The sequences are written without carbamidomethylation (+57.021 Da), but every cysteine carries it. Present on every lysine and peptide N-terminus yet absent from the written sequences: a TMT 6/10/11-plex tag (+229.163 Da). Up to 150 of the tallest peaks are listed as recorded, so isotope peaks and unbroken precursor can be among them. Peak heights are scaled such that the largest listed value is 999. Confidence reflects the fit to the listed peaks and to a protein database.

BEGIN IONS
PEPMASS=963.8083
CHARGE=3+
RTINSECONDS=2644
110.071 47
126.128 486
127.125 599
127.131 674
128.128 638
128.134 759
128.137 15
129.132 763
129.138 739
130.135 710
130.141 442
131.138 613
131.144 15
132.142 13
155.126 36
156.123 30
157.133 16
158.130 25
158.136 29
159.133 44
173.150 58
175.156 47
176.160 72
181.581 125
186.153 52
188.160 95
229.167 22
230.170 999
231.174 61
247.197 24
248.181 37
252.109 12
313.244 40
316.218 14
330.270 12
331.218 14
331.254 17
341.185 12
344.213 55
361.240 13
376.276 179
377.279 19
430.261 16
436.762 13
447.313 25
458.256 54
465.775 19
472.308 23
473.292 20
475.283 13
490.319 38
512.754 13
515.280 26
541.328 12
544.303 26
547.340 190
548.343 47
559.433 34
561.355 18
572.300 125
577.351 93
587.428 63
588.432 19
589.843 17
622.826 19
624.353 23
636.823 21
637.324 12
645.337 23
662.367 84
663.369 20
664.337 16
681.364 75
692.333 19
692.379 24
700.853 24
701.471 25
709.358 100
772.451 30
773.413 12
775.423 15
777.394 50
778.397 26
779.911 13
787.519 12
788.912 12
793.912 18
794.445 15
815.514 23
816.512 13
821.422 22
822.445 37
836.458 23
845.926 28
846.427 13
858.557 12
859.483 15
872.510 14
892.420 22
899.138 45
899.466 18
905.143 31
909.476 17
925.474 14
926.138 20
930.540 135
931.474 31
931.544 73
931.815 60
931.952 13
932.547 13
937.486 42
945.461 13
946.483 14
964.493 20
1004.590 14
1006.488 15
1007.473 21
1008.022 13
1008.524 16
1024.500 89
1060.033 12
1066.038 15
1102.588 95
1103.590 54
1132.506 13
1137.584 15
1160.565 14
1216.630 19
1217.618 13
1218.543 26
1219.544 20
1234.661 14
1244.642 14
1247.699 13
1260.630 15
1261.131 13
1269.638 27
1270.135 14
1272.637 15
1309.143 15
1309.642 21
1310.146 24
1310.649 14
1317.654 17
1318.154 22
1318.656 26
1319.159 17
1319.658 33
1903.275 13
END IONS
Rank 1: KNNDGDNKS[+79.9663]QEDDDGNK, 99%
Molecular formula: C103[13C]16H194N29[15N]4O47P
Intensity explained: 76%
Cleavages seen: 12 of 16
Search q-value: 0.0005
Neutral mass: 2888.403 Da
Fragment annotation:
m/z 376.276: y1
m/z 490.319: y2
m/z 547.340: y3
m/z 662.367: y4
m/z 777.394: y5
m/z 892.420: y6
m/z 587.428: b1
m/z 701.471: b2
m/z 815.514: b3
m/z 930.540: b4
m/z 465.775: b4²⁺
m/z 1102.588: b6
m/z 1216.630: b7
m/z 472.308: y2-H2O
m/z 473.292: y2-NH3
m/z 645.337: y4-NH3
m/z 1132.506: y8-NH3
m/z 1218.543: y9-H3PO4
m/z 1008.022: b12-H3PO4²⁺
m/z 559.433: a1
m/z 787.519: a3
m/z 230.170: whole tag
m/z 126.128: reporter ion
m/z 127.125: reporter ion
m/z 127.131: reporter ion
m/z 128.128: reporter ion
m/z 128.134: reporter ion
m/z 128.137: reporter ion
m/z 129.132: reporter ion
m/z 129.138: reporter ion
m/z 130.135: reporter ion
m/z 130.141: reporter ion
m/z 131.138: reporter ion
m/z 131.144: reporter ion
m/z 132.142: reporter ion M+1
m/z 231.174: whole tag M+1
m/z 377.279: y1 M+1
m/z 548.343: y3 M+1
m/z 588.432: b1 M+1
m/z 663.369: y4 M+1
m/z 778.397: y5 M+1
m/z 816.512: b3 M+1
m/z 931.544: b4 M+1
m/z 932.547: b4 M+2
m/z 1008.524: b12-H3PO4²⁺ M+1
m/z 1103.590: b6 M+1
m/z 1219.544: y9-H3PO4 M+1

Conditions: The sample analysed here came from Plasmodium falciparum 3D7. Sample conditions: strain: 3D7 DiCre PP7-HA:loxP; material: schizonts (saponin-lysed parasite pellet); medium: RPMI 1640 with Albumax II in human erythrocytes; extract: SMOAC phosphopeptide enrichment, basic reversed-phase fractionation; tmt channels: vehicle (DMSO) vs rapamycin-induced PP7 disruption, 5 each; fraction: fraction 4. Proteolytic enzyme: trypsin. Setup: Orbitrap Eclipse, HCD.